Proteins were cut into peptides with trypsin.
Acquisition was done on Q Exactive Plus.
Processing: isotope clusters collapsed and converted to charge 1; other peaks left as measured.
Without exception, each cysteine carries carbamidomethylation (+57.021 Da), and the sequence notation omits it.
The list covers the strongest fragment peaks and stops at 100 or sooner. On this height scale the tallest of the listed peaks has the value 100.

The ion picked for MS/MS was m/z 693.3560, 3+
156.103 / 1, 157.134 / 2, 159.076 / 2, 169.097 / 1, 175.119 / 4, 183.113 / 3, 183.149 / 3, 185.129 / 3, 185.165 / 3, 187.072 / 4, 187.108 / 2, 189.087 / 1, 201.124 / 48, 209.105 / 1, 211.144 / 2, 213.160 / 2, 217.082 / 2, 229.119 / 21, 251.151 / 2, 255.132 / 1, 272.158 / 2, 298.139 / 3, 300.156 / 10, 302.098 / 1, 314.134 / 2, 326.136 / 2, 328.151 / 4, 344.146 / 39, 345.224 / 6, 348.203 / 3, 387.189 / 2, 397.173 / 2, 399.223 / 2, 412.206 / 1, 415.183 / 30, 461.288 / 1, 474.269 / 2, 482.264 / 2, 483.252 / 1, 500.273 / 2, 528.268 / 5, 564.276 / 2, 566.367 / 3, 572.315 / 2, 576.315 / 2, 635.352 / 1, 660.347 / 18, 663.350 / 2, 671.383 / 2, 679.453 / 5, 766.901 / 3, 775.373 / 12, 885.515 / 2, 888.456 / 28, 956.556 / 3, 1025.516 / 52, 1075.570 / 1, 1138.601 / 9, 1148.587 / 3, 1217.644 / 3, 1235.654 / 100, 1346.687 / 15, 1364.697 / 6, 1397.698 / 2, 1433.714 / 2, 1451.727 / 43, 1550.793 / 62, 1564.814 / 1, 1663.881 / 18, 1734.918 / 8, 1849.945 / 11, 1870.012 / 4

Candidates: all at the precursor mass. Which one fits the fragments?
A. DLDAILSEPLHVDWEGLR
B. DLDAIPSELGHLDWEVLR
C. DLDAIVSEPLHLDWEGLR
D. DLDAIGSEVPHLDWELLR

C, i.e. DLDAIVSEPLHLDWEGLR. b and y ions that find a matching peak: 13 for A, 9 for B, 19 for C and 9 for D.

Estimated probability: 0.99
Annotated peaks: 1235.65 y10; 1550.79 y13; 1025.52 y8; 201.12 a2; 1451.73 y12; 344.15 b3; 415.18 b4; 888.46 y7; 229.12 b2; 1663.88 y14; 660.35 y5; 1346.69 y11-H2O; 775.37 y6; 1849.95 y16; 300.16 internal LDA; 1138.60 y9; 1734.92 y15; 345.22 y3; 1364.70 y11; 528.27 b5; 187.07 internal DA; 175.12 y1; 1217.64 y10-H2O; 183.15 internal PL-CO; 185.13 internal AI; 348.20 internal PLH; 185.17 internal IV-CO; 766.90 y13-H2O^2+; 387.19 a4; 500.27 a5; 399.22 internal DAIV; 474.27 y4; 213.16 internal IV; 326.14 b3-H2O; 157.13 internal AI-CO; 576.32 internal PLHLD; 1433.71 y12-H2O; 211.14 internal PL; 187.11 internal VS; 314.13 internal SEP; 251.15 internal LH; 159.08 internal DA-CO; 397.17 b4-H2O; 217.08 internal SE; 169.10 internal VS-H2O; 189.09 internal SE-CO; 461.29 internal PLHL